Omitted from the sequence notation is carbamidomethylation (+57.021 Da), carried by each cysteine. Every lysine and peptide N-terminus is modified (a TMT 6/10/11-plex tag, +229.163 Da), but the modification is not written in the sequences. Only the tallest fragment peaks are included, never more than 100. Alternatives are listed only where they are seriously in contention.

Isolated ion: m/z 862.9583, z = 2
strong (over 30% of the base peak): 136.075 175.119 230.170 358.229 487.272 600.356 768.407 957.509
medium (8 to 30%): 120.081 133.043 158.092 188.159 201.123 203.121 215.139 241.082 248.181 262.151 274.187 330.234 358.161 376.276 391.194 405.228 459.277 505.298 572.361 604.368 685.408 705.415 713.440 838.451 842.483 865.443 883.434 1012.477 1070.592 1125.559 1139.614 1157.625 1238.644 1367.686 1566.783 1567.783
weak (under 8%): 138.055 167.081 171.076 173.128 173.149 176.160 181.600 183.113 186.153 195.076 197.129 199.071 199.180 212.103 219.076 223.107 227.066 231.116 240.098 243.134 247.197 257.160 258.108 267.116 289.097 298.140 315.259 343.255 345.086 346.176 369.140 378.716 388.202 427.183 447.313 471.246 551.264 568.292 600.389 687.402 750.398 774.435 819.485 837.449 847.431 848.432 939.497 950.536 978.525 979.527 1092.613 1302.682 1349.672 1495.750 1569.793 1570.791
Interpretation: QEIIEDLSYMVR (0.99)
Modified residues: only the fixed ones; Elemental formula: C73[13C]4H126N17[15N]O24S; Explained intensity: 65%; Organism: Rattus norvegicus; Precursor neutral mass: 1723.902 Da; Order not fixed by the main ion series: none
Marked peaks: 230.170 tag ion | 768.407 y6 | 487.272 b2 | 957.509 b6 | 358.229 b1 | 175.119 y1 | 600.356 b3 | 136.075 Y immonium | 713.440 b4 | 330.234 a1 | 1139.614 b8-H2O | 459.277 a2 | 1125.559 y9 | 1157.625 b8 | 158.092 y1-NH3 | 1238.644 y10 | 883.434 y7 | 572.361 a3 | 842.483 b5 | 1367.686 y11 | 358.161 int. IED | 274.187 y2 | 203.121 int. MV-CO | 201.123 int. LS | 1070.592 b7 | 1012.477 y8 | 215.139 int. EI-CO | 405.228 y3 | 257.160 y2-NH3 | 243.134 int. EI | 388.202 y3-NH3 | 231.116 int. MV | 183.113 int. LS-H2O | 750.398 y6-H2O | 173.128 int. LS-CO | 568.292 y4 | 1302.682 b9-H2O | 551.264 y4-NH3 | 471.246 int. IIED | 1349.672 y11-H2O | 939.497 b6-H2O

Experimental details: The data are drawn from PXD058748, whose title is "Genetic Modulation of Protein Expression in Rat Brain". The biological source of the sample is Rattus norvegicus. Conditions of this sample: material: whole brain. The digesting enzyme was trypsin. The fragmentation method was HCD, and the measurements were made on Orbitrap Fusion.